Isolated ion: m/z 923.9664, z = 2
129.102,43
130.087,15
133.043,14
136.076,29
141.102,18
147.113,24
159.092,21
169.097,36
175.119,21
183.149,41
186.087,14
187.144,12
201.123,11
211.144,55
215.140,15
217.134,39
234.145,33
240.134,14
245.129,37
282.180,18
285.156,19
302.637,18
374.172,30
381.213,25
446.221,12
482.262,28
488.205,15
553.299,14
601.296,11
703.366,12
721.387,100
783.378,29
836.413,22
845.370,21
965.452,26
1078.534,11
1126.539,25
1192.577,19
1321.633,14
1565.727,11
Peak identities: 129.10 -> y1-H2O | 130.09 -> y1-NH3 | 141.10 -> int(PA-CO) | 147.11 -> y1 | 169.10 -> int(PA) | 183.15 -> a2 | 211.14 -> b2 | 217.13 -> int(PF-CO) | 234.15 -> y2 | 240.13 -> int(PAA) | 245.13 -> int(PF) | 282.18 -> b3 | 374.17 -> int(PFE) | 381.21 -> y3 | 482.26 -> y4 | 553.30 -> y5 | 601.30 -> int(PFENL) | 703.37 -> y7-H2O | 721.39 -> y7 | 783.38 -> y14++ | 836.41 -> y8 | 965.45 -> y9 | 1078.53 -> y10 | 1126.54 -> b10 | 1192.58 -> y11 | 1321.63 -> y12 | 1565.73 -> y14
ID: LPAPFENLEDPAATFSK, 0.99
Molecular formula: C85H127N19O27; Calculated monoisotopic mass: 1845.9149 Da; Precursor mass error: +1.8 ppm; Intensity explained: 77%; Protein match: Alpha-1,4 glucan phosphorylase (EmuJ_000501500, A0A068XZS0); Location: 832-848; Taxon: Echinococcus multilocularis; Stretches of unproven order: L1-P2, P4-F5, P11-A12

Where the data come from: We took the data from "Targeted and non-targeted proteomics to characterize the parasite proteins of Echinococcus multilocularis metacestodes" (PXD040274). The sample analysed here came from Echinococcus multilocularis. Experimental condition: material: metacestode vesicle tissue; method: nanoLC C18, Q Exactive, data-dependent label-free. The protease here was trypsin. Fragmentation mode: HCD.